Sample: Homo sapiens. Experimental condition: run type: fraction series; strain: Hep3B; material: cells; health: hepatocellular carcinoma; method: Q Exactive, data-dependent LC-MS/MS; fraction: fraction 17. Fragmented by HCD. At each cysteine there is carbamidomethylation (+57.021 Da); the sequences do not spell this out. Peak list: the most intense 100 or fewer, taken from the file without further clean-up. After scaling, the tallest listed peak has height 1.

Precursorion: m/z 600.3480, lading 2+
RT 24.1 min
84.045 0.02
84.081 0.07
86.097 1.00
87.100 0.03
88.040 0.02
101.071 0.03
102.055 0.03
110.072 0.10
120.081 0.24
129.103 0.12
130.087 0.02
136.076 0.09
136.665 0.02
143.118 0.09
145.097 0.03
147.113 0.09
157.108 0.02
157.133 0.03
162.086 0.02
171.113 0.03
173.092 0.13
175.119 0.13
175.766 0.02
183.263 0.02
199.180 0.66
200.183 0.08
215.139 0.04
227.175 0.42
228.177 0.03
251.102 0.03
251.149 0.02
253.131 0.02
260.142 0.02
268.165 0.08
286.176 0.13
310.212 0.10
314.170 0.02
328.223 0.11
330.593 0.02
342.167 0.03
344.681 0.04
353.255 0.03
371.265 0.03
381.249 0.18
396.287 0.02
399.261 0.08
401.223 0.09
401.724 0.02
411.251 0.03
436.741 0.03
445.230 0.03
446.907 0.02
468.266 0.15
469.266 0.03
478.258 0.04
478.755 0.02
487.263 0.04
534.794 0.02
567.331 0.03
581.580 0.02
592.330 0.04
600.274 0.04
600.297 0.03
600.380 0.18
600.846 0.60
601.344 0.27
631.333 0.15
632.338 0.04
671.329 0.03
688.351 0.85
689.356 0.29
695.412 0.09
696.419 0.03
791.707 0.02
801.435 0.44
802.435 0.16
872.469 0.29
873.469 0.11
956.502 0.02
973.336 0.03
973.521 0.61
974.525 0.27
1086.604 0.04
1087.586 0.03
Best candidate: LLTAIGYGHVR [firm, 99%]
PTMs: none
Elemental formula: C55H90N16O14
Mass error: -0.7 ppm
Intensity explained: 75%
Bonds covered: 9 of 10
Precursor neutral mass: 1198.681 Da
Ion assignments: y1 = 175.12, y3 = 411.25, y4 = 468.27, y5 = 631.33, y6 = 688.35, y6++ = 344.68, y7 = 801.44, y7++ = 401.22, y8 = 872.47, y8++ = 436.74, y9 = 973.52, y9++ = 487.26, y10 = 1086.60, b2 = 227.18, b3 = 328.22, b4 = 399.26, y1-H2O = 157.11, y6-NH3 = 671.33, y9-NH3 = 956.50, y9-H2O++ = 478.26, y10-H2O++ = 534.79, b3-H2O = 310.21, b4-H2O = 381.25, a2 = 199.18, a4 = 371.27, internal IG-CO = 143.12, internal TA-CO = 145.10, internal IG = 171.11, internal TA = 173.09, internal LT = 215.14, internal LTA-H2O = 268.17, internal LTA = 286.18, imm. L/I = 86.10, imm. H = 110.07, imm. Y = 136.08, imm. L/I 13C = 87.10, a2 13C = 200.18, b2 13C = 228.18, y7++ 13C = 401.72, y4 13C = 469.27, y5 13C = 632.34, y6 13C = 689.36, y7 13C = 802.44, y8 13C = 873.47, y9 13C = 974.53